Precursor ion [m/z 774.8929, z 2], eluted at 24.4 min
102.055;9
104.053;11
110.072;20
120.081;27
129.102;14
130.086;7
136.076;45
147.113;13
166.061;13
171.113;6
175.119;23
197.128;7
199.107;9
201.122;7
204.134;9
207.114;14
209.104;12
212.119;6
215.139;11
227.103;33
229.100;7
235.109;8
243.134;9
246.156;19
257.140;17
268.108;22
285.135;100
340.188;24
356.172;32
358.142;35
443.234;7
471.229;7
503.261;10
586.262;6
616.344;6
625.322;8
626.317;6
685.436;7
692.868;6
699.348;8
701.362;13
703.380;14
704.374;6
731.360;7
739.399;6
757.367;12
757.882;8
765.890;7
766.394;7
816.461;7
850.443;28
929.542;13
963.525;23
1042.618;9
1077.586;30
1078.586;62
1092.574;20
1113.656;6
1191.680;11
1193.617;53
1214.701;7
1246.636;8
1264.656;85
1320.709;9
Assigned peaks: {"imm(E)": 102.055, "imm(H)": 110.072, "imm(F)": 120.081, "int. LG": 171.113, "y1": 175.119, "int. SL": 201.122, "int. FS-CO": 207.114, "int. HA": 209.104, "int. EL-CO": 215.139, "int. FS": 235.109, "int. EL": 243.134, "y2": 246.156, "a2": 257.140, "b2": 285.135, "b3": 356.172, "y5": 503.261, "b5": 586.262, "y6": 616.344, "b6": 699.348, "y13++": 701.362, "y7": 703.380, "precursor-H2O++": 765.890, "precursor-H2O++ 13C": 766.394, "y8": 850.443, "y9": 963.525, "y10": 1092.574, "y11": 1193.617, "y12-H2O": 1246.636, "y12": 1264.656}
Assignment: FHATELFSLGAEAR, secure
Share of listed intensity explained: 55%
Protein match: Outer membrane protein beta-barrel domain-containing protein (VC_1154, Q9KSV2)
Position in protein: 152-165
Observed mass: 1547.771 Da

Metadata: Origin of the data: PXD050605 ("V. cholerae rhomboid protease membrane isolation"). Species of origin: Vibrio cholerae O1 biovar El Tor str. N16961. Sample conditions: strain: N16961; material: membrane fraction; fraction: gel band 10. For digestion, trypsin was used. Instrument: Orbitrap Fusion Lumos.